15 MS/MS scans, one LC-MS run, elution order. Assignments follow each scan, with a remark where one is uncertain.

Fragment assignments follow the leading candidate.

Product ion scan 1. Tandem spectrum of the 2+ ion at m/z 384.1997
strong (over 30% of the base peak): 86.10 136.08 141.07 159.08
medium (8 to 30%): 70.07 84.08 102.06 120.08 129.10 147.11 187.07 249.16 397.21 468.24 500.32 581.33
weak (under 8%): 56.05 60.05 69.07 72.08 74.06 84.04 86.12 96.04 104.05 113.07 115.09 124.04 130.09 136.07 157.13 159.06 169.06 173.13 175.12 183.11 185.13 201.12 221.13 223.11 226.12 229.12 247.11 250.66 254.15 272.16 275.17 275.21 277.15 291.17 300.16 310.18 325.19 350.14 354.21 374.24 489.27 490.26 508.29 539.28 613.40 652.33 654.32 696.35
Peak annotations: 147.11 = y1 +K, 310.18 = y2 +Y, 397.21 = y3 +S, 468.24 = y4 +A, 581.33 = y5 +L, 291.17 = y5++, 696.35 = y6 +D, 187.07 = b2 +AD, 300.16 = b3 +L, 129.10 = y1-H2O, 130.09 = y1-NH3, 169.06 = b2-H2O, 159.08 = a2, 272.16 = a3, 157.13 = int LA-CO, 185.13 = int LA, 201.12 = int DL-CO, 229.12 = int DL, 60.05 = imm(S), 84.08 = imm(K-NH3), 86.10 = imm(L/I), 136.08 = imm(Y)
Sequence: ADLASYK
Confidence in the match: 0.99
Monoisotopic mass: 766.3861 Da
Precursor mass error: -1.7 ppm
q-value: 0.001

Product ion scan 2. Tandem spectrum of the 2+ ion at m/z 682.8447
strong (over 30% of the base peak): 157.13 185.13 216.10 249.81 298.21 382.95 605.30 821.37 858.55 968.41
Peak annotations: 605.30 = y6, 821.37 = y8 +SE, 968.41 = y9 +M(ox), 185.13 = b2 +AI, 298.21 = b3 +I, 157.13 = a2, 216.10 = int NT
Sequence: AIIVM(ox)SESGNTAR
Confidence in the match: 0.90
Monoisotopic mass: 1363.6766 Da
Precursor mass error: -1.3 ppm
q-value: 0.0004

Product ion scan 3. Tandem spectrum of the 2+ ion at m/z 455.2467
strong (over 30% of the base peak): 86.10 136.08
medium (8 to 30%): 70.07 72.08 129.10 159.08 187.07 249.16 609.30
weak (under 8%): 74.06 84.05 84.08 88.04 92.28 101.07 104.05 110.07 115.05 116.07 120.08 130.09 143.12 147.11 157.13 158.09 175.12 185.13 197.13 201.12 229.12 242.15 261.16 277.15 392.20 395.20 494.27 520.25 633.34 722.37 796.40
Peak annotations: 147.11 = y1 +K, 261.16 = y2 +N, 392.20 = y3 +M, 520.25 = y4 +Q, 633.34 = y5 +I, 796.40 = y6 +Y, 277.15 = b2 +IY, 129.10 = y1-H2O, 130.09 = y1-NH3, 249.16 = a2, 242.15 = int IQ, 84.05 = imm(Q-NH3), 84.08 = imm(K-NH3), 86.10 = imm(L/I), 101.07 = imm(Q), 104.05 = imm(M), 136.08 = imm(Y)
Sequence: IYIQMNK
Confidence in the match: 0.99
Monoisotopic mass: 908.4790 Da
Precursor mass error: -0.1 ppm
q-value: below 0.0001

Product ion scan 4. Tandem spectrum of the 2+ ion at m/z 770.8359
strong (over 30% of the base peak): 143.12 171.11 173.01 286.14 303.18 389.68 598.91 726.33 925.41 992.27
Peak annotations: 303.18 = y3 +GAR, 726.33 = y6 +EYM, 925.41 = y8 +AQ, 171.11 = b2 +AV, 286.14 = b3 +D, 143.12 = a2
Sequence: AVDSQDAQEYMGAR
Confidence in the match: 0.90
Monoisotopic mass: 1539.6624 Da
Precursor mass error: -3.3 ppm
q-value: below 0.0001

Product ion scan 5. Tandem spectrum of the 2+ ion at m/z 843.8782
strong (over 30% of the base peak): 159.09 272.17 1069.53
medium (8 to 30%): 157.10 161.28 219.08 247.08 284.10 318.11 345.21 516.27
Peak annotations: 345.21 = y3 +PTK, 516.27 = y5 +GN, 1069.53 = y10, 247.08 = b2 +DM, 318.11 = b3 +A, 219.08 = a2, 157.10 = int VG, 159.09 = imm(W)
Sequence: DMAWNPNENVGNPTK
Confidence in the match: 0.90
Monoisotopic mass: 1685.7468 Da
Precursor mass error: -2.9 ppm
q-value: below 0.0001

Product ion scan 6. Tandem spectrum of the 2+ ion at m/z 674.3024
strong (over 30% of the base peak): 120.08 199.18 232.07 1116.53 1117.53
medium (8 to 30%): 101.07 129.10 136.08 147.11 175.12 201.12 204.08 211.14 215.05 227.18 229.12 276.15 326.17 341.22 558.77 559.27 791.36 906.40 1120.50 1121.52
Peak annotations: 175.12 = y1 +R, 791.36 = y6, 906.40 = y7 +D, 1116.53 = y9 +PL, 558.77 = y9++, 232.07 = b2 +AC(cam), 204.08 = a2, 326.17 = int PLD, 559.27 = y9++ iso1, 1117.53 = y9 iso1
Sequence: AC(cam)PLDWTAEER
Confidence in the match: 0.90
Monoisotopic mass: 1346.5925 Da
Precursor mass error: -1.7 ppm
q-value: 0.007

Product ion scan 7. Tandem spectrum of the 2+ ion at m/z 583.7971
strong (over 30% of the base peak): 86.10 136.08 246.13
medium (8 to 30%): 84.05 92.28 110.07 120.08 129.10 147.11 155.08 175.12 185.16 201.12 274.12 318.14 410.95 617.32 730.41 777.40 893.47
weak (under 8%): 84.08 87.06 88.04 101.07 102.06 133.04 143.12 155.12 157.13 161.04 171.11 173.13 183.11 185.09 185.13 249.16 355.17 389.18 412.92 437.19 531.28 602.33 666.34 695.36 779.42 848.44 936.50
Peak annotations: 147.11 = y1 +K, 617.32 = y6, 730.41 = y7 +L, 893.47 = y8 +Y, 274.12 = b2 +C(cam)L, 437.19 = b3 +Y, 129.10 = y1-H2O, 201.12 = y2-NH3, 133.04 = a1, 246.13 = a2, 143.12 = int LG-CO, 171.11 = int LG, 84.08 = imm(K-NH3), 86.10 = imm(L/I), 87.06 = imm(N), 88.04 = imm(D), 136.08 = imm(Y)
Sequence: C(cam)LYLGNIDAK
Confidence in the match: 0.60
Lower-ranked matches: C(cam)IYLGNIDAK (0.30)
I/L variants: identical fragment masses.

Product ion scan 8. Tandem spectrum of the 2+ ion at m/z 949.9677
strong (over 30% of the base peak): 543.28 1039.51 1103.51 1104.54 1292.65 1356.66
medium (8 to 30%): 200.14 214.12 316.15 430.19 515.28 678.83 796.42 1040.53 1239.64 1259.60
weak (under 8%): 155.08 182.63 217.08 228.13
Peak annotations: 1103.51 = y9, 1259.60 = y11 +GV, 1356.66 = y12 +P, 678.83 = y12++, 217.08 = b2 +TD, 316.15 = b3 +V, 430.19 = b4 +N, 543.28 = b5 +L, 796.42 = b8 +PGV, 515.28 = a5, 155.08 = int PG, 200.14 = int NL-CO, 214.12 = int VN, 228.13 = int NL
Sequence: TDVNLPGVPENM(ox)AQEIR
Confidence in the match: 0.90
Monoisotopic mass: 1897.9204 Da
Precursor mass error: +0.2 ppm
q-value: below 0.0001

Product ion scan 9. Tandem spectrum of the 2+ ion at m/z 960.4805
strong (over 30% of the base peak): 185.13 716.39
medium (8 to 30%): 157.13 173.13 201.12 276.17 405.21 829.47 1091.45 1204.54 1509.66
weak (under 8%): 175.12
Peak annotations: 175.12 = y1 +R, 276.17 = y2 +T, 405.21 = y3 +E, 716.39 = y6 +PTL, 829.47 = y7 +L, 185.13 = b2 +AI, 1091.45 = b11, 1204.54 = b12 +L, 157.13 = a2
Sequence: AIVGADTSDM(ox)NLPTLETR
Confidence in the match: 0.90
Monoisotopic mass: 1918.9306 Da
Precursor mass error: +8.2 ppm
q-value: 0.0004

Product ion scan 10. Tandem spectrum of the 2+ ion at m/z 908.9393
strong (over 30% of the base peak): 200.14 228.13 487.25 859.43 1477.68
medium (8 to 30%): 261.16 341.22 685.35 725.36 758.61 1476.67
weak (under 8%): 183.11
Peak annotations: 261.16 = y2 +NK, 487.25 = y4 +PE, 859.43 = y7 +PFQ, 1476.67 = y13, 228.13 = b2 +NL, 341.22 = b3 +L, 685.35 = b6 +TNE, 200.14 = a2
Sequence: NLLTNEDGTPFQPENK
Confidence in the match: 0.90
Monoisotopic mass: 1815.8639 Da
Precursor mass error: +0.1 ppm
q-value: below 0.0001

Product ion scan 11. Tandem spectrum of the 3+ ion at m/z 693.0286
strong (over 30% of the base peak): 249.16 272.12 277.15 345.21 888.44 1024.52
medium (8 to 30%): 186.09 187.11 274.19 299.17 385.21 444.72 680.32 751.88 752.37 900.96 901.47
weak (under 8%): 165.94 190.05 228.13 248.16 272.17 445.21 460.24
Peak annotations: 248.16 = y2 +TK, 345.21 = y3 +P, 460.24 = y4 +D, 1024.52 = y10, 751.88 = y15++, 900.96 = y18++ +ANL, 277.15 = b2 +YL, 445.21 = b4-NH3, 249.16 = a2, 186.09 = int AN, 228.13 = int NL, 299.17 = int LAN, 901.47 = y18++ iso1
Sequence: YLANLAVNGHPPELGADPTK
Confidence in the match: 0.90
Monoisotopic mass: 2076.0640 Da
Precursor mass error: -0.0 ppm
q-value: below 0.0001

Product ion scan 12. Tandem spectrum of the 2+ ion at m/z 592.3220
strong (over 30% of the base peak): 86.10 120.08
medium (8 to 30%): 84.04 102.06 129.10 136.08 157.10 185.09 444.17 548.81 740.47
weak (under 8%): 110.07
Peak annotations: 740.47 = y6, 548.81 = y10++, 185.09 = b2 +SP, 444.17 = b5 +GSD, 157.10 = a2, 84.04 = imm(E-H2O), 86.10 = imm(L/I), 102.06 = imm(E)
Sequence: SPGSDPLELLR
Confidence in the match: 0.90
Monoisotopic mass: 1182.6245 Da
Precursor mass error: +4.2 ppm
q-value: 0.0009

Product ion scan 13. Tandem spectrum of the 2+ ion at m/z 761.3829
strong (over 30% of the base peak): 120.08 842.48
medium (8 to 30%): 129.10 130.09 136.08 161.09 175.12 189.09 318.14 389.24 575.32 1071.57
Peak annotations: 389.24 = y3 +LEK, 575.32 = y4 +W, 842.48 = y7 +PAV, 1071.57 = y9 +QT, 189.09 = b2 +TS, 129.10 = y1-H2O, 130.09 = y1-NH3, 318.14 = b3-H2O, 161.09 = a2, 120.08 = imm(F)
Sequence: TSFDQTPAVWLEK
Confidence in the match: 0.90
Monoisotopic mass: 1520.7511 Da
Precursor mass error: +0.1 ppm
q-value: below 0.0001

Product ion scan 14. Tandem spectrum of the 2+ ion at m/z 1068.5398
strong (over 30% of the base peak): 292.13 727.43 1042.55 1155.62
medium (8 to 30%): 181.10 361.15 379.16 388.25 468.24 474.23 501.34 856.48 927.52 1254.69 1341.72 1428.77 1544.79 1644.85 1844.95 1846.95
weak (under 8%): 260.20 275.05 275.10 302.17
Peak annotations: 260.20 = y2 +IK, 388.25 = y3 +Q, 501.34 = y4 +L, 727.43 = y6 +PE, 856.48 = y7 +E, 927.52 = y8 +A, 1042.55 = y9 +D, 1155.62 = y10 +L, 1254.69 = y11 +V, 1341.72 = y12 +S, 1428.77 = y13 +S, 1644.85 = y15 +TD, 1844.95 = y17 +SL, 292.13 = b2 +YQ, 379.16 = b3 +S, 275.10 = b2-NH3, 361.15 = b3-H2O, 474.23 = b4-H2O, 302.17 = int SLT, 468.24 = int PELQ
Sequence: YQSLTDSSVLDAEPELQIK
Confidence in the match: 0.99
Monoisotopic mass: 2135.0634 Da
Precursor mass error: +0.8 ppm
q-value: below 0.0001

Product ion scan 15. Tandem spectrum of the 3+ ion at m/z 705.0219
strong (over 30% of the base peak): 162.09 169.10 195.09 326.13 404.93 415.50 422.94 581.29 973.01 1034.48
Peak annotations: 1034.48 = y10, 195.09 = b2 +HG, 326.13 = b3 +M, 581.29 = b6 +AAL
Sequence: HGMAALLQEKPFNDVNGSGK
Confidence in the match: 0.60

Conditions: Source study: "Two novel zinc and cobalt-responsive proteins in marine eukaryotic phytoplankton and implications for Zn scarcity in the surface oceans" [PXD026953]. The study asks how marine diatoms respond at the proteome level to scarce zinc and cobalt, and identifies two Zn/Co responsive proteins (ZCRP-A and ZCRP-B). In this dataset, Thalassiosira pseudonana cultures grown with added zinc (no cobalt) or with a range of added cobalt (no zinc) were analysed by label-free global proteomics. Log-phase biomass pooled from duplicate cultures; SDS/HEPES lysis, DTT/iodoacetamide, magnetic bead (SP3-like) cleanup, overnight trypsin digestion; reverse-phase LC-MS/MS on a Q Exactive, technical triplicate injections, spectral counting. The sample: organism: Thalassiosira pseudonana; strain: CCMP1335; material: whole cells; treatment: zinc added (no cobalt); time: log phase; medium: EDTA-buffered trace metal seawater medium. Proteolysis: trypsin. Instrument used: Q Exactive.